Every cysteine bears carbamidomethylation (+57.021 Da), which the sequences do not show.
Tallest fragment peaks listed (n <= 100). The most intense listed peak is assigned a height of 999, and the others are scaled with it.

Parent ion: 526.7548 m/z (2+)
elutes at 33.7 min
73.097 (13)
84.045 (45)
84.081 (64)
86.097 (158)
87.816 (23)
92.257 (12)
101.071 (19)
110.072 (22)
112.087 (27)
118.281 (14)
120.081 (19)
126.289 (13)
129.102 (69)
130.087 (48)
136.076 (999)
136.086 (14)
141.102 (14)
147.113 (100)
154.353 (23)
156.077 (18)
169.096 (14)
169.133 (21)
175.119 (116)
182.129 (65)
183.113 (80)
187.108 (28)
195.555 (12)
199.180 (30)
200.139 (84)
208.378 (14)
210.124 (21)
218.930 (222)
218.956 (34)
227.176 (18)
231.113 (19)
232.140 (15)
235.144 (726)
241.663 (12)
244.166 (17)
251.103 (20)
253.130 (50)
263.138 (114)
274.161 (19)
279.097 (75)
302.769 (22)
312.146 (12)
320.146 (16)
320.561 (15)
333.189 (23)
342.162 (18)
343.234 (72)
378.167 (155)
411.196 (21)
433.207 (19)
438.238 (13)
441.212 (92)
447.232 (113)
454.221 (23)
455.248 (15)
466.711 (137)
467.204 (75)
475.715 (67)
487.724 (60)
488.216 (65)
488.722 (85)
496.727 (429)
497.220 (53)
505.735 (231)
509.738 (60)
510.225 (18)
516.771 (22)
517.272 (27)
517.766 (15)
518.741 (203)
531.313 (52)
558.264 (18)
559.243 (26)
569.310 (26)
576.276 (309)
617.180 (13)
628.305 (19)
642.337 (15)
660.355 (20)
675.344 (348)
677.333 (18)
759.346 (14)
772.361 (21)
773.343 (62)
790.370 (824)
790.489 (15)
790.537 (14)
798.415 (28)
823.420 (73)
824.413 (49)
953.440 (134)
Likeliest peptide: VYDVENTGR
Probability: 99%
Modifications: none
Explained intensity: 53%
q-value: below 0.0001
Protein match: Calpain-A (CalpA, Q11002)
Taxon: Drosophila melanogaster
Precursor neutral mass: 1051.495 Da
Residues whose order the peaks leave open: none
Identified fragments: immonium E-18 at 84.045, immonium R-17 at 112.087, immonium Y at 136.076, y1 at 175.119, y2 at 232.140, a2 at 235.144, YD-28 internal at 251.103, b2 at 263.138, YD internal at 279.097, y3 at 333.189, b3 at 378.167, y4 at 447.232, y5-18 at 558.264, y5-17 at 559.243, y5 at 576.276, y6 at 675.344, y7-18 at 772.361, y7-17 at 773.343, y7 at 790.370, y8 at 953.440

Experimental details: Sample from Drosophila melanogaster. Dissected flight muscle (30 flies per sample) processed with iST kit (trypsin); peptides separated on 25 cm C18 nanoLC column, 100 min gradient; Q Exactive HF, data-dependent top-10 acquisition, label-free. Sample details: material: flight muscle. The digesting enzyme was trypsin. For these measurements the instrument was Q Exactive HF and fragmentation was done by HCD.